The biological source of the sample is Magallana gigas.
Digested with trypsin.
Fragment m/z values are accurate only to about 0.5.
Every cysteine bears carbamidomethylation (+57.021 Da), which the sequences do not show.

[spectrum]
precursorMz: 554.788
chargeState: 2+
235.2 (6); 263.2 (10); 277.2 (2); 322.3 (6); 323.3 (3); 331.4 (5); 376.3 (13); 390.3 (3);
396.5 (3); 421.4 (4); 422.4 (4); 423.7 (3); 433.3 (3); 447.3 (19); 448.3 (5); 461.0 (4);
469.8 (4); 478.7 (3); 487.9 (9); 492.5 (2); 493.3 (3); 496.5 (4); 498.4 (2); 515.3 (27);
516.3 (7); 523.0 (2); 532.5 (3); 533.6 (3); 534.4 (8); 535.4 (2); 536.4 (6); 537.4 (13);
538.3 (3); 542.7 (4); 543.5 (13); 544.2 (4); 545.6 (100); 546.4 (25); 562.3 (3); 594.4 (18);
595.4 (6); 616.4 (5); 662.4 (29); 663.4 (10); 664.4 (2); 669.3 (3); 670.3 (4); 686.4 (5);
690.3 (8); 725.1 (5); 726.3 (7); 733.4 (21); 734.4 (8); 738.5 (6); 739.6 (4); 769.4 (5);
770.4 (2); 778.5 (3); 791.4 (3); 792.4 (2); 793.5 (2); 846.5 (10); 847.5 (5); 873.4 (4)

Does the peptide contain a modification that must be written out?
No, none.

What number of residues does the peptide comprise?
It has 10 residues.

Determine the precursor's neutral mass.
It comes to 1107.561 Da, via (m/z − 1.00728) × 2.

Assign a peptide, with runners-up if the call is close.
DFLAFPSPSK
Confidence: high
Close rivals: -

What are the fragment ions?
  235.2 a(2)
  263.2 b(2)
  331.4 y(3)
  376.3 b(3)
  447.3 b(4)
  448.3 b(4) M+1
  515.3 y(5)
  516.3 y(5) M+1
  545.6 parent-H2O++
  594.4 b(5)
  595.4 b(5) M+1
  662.4 y(6)
  663.4 y(6) M+1
  733.4 y(7)
  734.4 y(7) M+1
  778.5 b(7)
  846.5 y(8)

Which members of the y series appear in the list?
y3, y5, y6, y7 and y8.

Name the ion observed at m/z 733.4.
The peak at m/z 733.4 is y(7): the last 7 residues (AFPSPSK), charge 1+.

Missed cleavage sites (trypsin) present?
The peptide contains none.

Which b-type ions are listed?
b2, b3, b4, b5 and b7.